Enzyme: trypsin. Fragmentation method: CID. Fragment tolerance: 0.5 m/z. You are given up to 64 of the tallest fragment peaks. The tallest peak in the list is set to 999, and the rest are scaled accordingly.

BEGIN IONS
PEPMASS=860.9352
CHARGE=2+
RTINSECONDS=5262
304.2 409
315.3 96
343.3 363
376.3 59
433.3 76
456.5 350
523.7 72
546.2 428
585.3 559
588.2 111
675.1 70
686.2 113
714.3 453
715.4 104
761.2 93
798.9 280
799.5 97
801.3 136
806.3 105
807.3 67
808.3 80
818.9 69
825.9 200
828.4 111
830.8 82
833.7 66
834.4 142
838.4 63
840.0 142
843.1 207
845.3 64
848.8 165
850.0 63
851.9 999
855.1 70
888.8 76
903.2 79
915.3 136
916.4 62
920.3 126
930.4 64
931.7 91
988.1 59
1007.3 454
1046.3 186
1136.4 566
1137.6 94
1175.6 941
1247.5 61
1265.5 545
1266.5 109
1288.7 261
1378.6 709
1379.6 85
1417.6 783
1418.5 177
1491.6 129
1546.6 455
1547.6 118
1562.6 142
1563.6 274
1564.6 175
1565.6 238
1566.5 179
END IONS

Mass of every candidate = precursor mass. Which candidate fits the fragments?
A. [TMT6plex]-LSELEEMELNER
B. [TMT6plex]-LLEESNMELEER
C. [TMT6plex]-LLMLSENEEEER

Option: B; peptide: [TMT6plex]-LLEESNMELEER. b and y ions matched: 8 for A, 21 for B and 10 for C.

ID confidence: 99%
Annotated peaks:
| m/z | ion |
|---|---|
| 304.2 | y2 |
| 315.3 | a1 |
| 343.3 | b1 |
| 433.3 | y3 |
| 456.5 | b2 |
| 546.2 | y4 |
| 585.3 | b3 |
| 675.1 | y5 |
| 686.2 | a4 |
| 714.3 | b4 |
| 715.4 | b4 iso1 |
| 801.3 | b5 |
| 806.3 | y6 |
| 807.3 | y6 iso1 |
| 851.9 | prec-H2O++ |
| 903.2 | y7-NH3 |
| 915.3 | b6 |
| 916.4 | b6 iso1 |
| 920.3 | y7 |
| 1007.3 | y8 |
| 1046.3 | b7 |
| 1136.4 | y9 |
| 1137.6 | y9 iso1 |
| 1175.6 | b8 |
| 1247.5 | y10-H2O |
| 1265.5 | y10 |
| 1266.5 | y10 iso1 |
| 1288.7 | b9 |
| 1378.6 | y11 |
| 1379.6 | y11 iso1 |
| 1417.6 | b10 |
| 1418.5 | b10 iso1 |
| 1546.6 | b11 |
| 1547.6 | b11 iso1 |